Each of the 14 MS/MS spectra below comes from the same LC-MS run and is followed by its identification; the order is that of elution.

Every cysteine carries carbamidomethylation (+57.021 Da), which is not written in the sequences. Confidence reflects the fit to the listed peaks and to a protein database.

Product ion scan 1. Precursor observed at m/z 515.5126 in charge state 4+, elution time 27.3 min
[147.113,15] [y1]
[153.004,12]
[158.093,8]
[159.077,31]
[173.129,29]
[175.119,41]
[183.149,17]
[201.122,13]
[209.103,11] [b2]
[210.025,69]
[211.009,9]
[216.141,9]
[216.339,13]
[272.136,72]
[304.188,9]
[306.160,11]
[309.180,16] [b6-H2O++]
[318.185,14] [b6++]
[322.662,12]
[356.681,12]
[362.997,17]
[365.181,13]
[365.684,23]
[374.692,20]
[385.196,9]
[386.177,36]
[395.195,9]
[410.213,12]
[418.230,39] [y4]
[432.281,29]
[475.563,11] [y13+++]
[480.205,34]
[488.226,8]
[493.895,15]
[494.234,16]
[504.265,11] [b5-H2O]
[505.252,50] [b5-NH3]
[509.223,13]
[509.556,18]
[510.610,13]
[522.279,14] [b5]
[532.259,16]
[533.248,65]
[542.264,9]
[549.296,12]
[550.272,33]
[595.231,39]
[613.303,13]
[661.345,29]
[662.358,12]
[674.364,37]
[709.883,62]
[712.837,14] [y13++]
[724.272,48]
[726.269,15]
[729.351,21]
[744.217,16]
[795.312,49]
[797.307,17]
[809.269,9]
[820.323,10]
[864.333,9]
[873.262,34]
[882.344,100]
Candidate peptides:
  HAQGKLPIAKDYM[Oxidation]GDPSSK 90%

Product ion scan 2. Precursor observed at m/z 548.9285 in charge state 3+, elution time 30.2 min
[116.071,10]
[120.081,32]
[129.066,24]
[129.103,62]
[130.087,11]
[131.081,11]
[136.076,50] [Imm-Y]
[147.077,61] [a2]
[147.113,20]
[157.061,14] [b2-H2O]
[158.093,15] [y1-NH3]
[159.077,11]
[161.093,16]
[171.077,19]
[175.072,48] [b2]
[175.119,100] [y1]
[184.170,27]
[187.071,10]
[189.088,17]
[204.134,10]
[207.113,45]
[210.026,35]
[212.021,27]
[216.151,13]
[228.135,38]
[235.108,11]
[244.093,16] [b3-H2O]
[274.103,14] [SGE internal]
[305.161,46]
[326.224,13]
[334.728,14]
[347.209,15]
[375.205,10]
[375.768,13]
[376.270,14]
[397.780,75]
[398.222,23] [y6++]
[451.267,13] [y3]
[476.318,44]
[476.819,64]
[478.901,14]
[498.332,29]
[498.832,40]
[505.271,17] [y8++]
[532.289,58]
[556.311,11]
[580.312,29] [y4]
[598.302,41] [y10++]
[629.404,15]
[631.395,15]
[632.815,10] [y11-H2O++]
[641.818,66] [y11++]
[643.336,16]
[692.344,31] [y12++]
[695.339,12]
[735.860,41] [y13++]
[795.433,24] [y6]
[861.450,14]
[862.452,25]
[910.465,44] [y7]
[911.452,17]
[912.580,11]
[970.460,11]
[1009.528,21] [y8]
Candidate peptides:
  SSSTSGEVDSKELYR 99%

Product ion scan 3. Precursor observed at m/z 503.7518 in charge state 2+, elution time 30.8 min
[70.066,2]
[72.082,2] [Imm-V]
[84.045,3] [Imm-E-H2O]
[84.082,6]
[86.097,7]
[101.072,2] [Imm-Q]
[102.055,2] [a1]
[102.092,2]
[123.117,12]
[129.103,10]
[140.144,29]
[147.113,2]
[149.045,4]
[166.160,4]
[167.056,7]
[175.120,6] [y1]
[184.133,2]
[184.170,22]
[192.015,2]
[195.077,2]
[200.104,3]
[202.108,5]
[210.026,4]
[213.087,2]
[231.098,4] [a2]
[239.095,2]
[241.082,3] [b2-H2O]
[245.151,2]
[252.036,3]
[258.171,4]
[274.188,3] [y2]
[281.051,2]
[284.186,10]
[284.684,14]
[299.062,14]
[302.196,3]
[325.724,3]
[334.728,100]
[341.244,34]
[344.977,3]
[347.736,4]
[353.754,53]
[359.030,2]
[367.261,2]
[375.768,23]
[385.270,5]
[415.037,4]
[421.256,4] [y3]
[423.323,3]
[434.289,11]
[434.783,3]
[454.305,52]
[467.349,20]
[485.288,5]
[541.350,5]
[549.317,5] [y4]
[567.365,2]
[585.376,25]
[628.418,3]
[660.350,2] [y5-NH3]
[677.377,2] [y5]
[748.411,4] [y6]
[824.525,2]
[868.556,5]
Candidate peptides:
  EEAQQFVR 90%

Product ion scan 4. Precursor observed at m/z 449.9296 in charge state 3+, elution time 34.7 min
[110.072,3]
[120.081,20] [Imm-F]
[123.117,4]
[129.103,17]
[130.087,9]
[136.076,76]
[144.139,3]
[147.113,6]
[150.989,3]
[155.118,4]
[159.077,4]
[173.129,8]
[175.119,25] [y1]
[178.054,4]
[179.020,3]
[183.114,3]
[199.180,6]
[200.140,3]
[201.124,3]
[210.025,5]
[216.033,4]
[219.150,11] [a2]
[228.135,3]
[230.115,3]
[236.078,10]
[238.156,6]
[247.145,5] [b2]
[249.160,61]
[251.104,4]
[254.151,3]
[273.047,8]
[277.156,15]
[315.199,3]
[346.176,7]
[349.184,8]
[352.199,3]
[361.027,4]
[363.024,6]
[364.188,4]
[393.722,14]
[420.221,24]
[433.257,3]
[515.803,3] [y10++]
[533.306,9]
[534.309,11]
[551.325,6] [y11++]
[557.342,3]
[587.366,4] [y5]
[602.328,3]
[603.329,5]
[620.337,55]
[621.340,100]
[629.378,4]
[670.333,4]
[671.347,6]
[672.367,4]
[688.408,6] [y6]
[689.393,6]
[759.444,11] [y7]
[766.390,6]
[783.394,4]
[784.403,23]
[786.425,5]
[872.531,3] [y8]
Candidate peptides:
  VFAGTIATGQKVR 90%
Likely interfering peptide: LYSIASSR, charge 2, m/z 448.75; its peaks: b2 277.156, y3 349.184, b3 364.188, y4 420.221, y5 533.306, y6 620.337

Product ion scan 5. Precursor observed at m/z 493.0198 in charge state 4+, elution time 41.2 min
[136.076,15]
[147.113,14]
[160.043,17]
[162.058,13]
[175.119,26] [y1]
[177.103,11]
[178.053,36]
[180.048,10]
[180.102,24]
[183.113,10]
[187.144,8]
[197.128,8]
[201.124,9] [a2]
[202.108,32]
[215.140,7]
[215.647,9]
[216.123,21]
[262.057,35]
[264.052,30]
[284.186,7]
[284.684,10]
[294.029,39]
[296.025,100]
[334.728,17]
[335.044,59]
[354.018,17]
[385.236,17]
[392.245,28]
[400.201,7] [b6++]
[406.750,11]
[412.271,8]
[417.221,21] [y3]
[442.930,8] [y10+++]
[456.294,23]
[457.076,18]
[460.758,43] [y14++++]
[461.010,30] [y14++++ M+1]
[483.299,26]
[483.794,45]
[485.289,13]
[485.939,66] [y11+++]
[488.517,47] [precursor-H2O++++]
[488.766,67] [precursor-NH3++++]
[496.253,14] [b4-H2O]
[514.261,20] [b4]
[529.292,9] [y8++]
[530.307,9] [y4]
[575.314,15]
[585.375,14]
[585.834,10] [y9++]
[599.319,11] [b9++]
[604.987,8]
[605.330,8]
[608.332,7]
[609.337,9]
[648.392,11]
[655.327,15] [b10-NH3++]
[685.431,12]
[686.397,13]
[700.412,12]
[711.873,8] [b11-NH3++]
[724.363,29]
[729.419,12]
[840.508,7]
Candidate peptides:
  EVREERLERELLNQR 99%

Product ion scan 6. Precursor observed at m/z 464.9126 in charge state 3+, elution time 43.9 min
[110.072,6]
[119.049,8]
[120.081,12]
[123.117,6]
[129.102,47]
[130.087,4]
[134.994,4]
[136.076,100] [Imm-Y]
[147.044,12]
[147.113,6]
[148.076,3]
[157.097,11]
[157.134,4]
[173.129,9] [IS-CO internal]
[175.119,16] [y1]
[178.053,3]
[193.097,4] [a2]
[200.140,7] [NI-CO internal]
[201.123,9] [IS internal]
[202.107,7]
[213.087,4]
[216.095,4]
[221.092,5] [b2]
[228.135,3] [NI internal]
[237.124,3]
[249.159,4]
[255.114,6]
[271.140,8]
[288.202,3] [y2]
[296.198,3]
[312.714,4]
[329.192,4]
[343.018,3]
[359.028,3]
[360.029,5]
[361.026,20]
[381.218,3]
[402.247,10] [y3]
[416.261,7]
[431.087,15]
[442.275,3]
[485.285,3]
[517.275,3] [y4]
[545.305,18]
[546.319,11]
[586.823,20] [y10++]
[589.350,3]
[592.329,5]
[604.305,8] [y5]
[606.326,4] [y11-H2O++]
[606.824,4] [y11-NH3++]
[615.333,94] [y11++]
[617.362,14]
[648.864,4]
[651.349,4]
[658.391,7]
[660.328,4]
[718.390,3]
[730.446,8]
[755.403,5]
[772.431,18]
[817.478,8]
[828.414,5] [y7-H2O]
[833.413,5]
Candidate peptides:
  YGGLREISDNIR 99%

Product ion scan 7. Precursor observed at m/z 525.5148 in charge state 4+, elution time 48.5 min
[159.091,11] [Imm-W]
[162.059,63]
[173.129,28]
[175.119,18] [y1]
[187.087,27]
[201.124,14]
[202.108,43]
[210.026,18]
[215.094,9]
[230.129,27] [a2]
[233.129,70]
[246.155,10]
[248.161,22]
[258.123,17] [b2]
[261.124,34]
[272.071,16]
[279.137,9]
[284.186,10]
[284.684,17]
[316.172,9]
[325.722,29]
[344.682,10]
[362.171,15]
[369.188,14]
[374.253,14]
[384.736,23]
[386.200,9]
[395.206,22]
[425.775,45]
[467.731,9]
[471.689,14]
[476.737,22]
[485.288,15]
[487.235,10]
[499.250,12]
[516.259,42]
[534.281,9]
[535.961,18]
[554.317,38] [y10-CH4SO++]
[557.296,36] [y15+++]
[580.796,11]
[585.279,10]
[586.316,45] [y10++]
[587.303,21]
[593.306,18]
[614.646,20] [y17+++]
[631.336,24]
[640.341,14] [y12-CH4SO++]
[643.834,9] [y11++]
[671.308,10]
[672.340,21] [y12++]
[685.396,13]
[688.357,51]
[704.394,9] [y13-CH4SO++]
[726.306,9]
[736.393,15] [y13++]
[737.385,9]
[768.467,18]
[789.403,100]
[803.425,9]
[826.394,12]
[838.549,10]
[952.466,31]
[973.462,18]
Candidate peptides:
  AWGDPTKGDPM[Oxidation]IDRTPLGR 90%

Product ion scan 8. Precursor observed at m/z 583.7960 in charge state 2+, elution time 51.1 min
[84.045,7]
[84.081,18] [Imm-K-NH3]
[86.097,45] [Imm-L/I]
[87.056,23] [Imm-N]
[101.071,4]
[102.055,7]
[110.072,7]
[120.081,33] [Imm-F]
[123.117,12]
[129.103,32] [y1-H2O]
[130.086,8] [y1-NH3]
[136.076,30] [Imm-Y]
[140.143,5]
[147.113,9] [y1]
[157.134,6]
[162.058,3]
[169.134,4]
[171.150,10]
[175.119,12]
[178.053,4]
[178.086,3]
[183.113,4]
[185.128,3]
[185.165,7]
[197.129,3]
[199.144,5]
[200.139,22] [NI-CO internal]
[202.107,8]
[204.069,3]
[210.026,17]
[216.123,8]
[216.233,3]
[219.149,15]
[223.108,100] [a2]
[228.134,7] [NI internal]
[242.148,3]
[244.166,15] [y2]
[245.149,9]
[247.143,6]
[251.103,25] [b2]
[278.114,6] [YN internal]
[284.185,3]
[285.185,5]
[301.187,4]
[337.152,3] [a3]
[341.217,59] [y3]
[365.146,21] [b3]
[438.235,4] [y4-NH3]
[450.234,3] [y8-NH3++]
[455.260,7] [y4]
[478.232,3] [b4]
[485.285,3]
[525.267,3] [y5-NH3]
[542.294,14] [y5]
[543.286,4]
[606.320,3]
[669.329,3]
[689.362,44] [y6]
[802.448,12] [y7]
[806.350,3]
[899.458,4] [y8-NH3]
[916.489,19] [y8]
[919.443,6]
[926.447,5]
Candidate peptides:
  SYNIFSNPPK 99%

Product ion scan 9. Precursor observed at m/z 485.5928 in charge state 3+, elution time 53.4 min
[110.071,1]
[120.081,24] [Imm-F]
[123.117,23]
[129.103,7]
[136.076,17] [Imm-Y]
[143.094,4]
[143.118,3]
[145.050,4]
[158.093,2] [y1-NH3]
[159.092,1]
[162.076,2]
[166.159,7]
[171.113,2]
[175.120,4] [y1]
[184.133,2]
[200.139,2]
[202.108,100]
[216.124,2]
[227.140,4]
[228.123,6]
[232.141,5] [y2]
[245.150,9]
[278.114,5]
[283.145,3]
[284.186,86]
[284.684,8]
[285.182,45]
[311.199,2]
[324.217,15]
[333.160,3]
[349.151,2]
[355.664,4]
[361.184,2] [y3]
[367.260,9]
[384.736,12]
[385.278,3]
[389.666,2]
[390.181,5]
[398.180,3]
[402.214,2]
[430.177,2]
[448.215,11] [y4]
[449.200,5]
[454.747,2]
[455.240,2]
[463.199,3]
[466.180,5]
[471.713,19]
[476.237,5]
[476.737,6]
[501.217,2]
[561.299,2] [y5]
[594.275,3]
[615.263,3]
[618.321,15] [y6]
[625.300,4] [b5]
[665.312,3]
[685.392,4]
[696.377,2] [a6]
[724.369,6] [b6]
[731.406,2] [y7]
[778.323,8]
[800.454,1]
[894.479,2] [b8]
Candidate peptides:
  KFYGEVLGLSEGR 99%

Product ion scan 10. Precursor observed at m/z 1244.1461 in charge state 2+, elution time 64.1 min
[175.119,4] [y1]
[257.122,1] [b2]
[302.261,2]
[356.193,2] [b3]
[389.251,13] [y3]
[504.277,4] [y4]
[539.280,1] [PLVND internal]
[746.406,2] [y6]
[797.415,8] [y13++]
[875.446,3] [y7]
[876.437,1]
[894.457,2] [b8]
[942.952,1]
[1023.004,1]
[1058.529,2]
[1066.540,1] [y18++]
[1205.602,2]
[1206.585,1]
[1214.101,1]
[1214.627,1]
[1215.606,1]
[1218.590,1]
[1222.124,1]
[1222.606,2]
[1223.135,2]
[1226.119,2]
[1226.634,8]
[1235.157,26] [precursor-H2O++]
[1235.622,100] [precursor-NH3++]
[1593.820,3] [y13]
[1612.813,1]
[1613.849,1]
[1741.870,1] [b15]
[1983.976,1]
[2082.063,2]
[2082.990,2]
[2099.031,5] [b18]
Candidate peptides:
  QQVPLVNDRFSAKEELEDLTR 90%

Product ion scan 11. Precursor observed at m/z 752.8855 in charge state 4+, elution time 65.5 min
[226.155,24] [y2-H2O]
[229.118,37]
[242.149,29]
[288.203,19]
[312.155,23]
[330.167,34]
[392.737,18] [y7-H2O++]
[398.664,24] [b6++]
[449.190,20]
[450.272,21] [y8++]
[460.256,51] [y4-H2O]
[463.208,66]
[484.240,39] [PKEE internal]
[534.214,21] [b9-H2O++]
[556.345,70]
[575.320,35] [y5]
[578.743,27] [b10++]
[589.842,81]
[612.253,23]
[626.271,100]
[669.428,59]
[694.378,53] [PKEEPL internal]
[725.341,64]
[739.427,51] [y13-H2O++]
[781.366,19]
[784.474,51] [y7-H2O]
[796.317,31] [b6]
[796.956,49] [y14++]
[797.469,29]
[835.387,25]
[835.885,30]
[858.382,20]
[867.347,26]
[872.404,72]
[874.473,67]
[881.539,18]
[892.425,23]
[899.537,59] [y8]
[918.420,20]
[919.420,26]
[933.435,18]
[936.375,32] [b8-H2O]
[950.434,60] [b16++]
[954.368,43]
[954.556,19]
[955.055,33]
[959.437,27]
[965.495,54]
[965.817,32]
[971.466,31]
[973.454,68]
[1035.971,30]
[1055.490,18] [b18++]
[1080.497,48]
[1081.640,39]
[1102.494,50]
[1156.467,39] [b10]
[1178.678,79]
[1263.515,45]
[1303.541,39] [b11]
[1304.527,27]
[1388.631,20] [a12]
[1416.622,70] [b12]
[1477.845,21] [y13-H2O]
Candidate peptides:
  RYCMNAASMAFIPKEEPLPVKPSFKP 90%

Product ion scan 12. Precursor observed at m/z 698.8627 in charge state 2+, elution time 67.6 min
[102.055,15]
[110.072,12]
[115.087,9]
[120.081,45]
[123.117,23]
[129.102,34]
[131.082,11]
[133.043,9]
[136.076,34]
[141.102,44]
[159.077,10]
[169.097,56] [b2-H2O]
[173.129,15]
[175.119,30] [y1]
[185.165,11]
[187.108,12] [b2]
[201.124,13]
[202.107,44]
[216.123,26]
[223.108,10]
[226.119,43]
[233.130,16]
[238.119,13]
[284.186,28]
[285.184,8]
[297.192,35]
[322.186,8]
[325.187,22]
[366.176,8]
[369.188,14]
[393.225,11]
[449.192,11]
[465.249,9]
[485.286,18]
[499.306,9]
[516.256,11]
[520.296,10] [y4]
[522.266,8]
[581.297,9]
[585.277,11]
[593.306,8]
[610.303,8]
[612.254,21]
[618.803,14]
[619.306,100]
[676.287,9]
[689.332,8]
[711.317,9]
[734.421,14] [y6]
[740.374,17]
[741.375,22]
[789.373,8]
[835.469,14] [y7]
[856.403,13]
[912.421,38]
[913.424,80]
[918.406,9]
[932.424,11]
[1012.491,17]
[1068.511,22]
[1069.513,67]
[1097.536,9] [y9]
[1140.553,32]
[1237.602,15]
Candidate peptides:
  VSLDM[Oxidation]TTLTIMR 90%
Likely interfering peptide: GTPAGVGDFAEAFR, charge 2, m/z 697.84; its peaks: b2 159.077, y2 322.186, y3 393.225, y4 522.266, y5 593.306, y6 740.374, y8 912.421, y10 1068.511

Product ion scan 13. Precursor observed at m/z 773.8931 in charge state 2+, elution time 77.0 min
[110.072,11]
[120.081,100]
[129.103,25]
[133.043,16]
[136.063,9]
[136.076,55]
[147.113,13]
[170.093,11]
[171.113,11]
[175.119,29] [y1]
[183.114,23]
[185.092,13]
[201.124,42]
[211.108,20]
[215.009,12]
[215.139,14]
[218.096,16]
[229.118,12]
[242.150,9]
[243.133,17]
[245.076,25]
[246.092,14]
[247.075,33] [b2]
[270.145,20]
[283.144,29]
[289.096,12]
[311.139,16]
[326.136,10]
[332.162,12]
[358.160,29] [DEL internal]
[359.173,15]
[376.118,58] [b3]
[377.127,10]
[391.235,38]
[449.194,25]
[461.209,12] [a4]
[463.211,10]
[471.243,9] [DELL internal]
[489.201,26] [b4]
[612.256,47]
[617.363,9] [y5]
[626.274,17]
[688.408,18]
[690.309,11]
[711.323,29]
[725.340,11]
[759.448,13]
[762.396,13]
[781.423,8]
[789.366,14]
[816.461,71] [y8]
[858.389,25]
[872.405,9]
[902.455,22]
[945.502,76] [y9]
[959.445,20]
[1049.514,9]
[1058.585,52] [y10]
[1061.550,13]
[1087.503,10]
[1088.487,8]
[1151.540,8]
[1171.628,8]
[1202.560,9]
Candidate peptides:
  MDELLEGAATELVR 99%

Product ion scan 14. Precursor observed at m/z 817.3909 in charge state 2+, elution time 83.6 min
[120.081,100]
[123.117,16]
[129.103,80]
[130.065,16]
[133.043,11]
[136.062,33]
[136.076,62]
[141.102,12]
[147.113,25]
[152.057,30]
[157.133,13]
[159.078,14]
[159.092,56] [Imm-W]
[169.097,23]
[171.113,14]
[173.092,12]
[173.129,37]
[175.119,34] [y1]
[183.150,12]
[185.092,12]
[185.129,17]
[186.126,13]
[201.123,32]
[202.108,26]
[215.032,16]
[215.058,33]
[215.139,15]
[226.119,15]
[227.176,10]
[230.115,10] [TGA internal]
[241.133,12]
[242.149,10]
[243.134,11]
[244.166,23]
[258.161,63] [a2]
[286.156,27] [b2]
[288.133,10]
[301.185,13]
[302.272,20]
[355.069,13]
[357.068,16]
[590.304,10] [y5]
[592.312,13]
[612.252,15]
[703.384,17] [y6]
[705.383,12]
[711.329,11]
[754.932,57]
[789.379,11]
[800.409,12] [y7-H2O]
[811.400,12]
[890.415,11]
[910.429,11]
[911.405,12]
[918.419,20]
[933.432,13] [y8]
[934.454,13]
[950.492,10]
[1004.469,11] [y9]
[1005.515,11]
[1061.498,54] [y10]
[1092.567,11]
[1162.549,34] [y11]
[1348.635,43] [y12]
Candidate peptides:
  WVWTGADDLAWASR 99%

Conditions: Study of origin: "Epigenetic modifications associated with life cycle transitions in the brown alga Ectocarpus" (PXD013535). organism=Ectocarpus siliculosus. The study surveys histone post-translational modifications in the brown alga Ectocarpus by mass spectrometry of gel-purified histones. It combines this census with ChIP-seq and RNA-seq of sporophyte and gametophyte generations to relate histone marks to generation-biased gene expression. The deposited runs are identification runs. Experimental condition: strain: Ec32; material: histones from isolated nuclei; extract: acid-extracted histones, SDS-PAGE gel band, protease digest. The digestion used trypsin. Fragmentation: HCD; instrument: Q Exactive HF-X.